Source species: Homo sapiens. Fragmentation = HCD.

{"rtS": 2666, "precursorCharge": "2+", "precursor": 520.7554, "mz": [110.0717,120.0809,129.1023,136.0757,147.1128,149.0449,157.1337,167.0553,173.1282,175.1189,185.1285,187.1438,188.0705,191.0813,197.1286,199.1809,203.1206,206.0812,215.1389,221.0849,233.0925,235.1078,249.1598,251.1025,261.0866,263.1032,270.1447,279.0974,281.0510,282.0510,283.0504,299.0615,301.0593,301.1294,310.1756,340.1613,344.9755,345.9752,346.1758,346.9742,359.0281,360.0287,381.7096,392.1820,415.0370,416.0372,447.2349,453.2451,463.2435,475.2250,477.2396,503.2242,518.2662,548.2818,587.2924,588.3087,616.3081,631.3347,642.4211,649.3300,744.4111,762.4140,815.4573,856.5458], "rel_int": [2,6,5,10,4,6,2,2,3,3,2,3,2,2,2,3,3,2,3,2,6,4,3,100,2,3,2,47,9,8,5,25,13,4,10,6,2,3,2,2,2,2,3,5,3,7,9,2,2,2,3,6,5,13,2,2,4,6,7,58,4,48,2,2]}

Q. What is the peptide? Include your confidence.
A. DYITTHYK, firm, 99%

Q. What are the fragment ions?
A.
Imm-H 110.0717
y1-H2O 129.1023
Imm-Y 136.0757
y1 147.1128
internal IT-CO 187.1438
internal IT-H2O 197.1286
internal IT 215.1389
a2 251.1025
b2-H2O 261.0866
b2 279.0974
internal HY 301.1294
y2 310.1756
internal TTH 340.1613
y6²⁺ 381.7096
b3 392.1820
y3 447.2349
internal ITTH 453.2451
y7²⁺ 463.2435
internal TTHY 503.2242
y4 548.2818
y5 649.3300
y6 762.4140

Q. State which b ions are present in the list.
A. b2 and b3.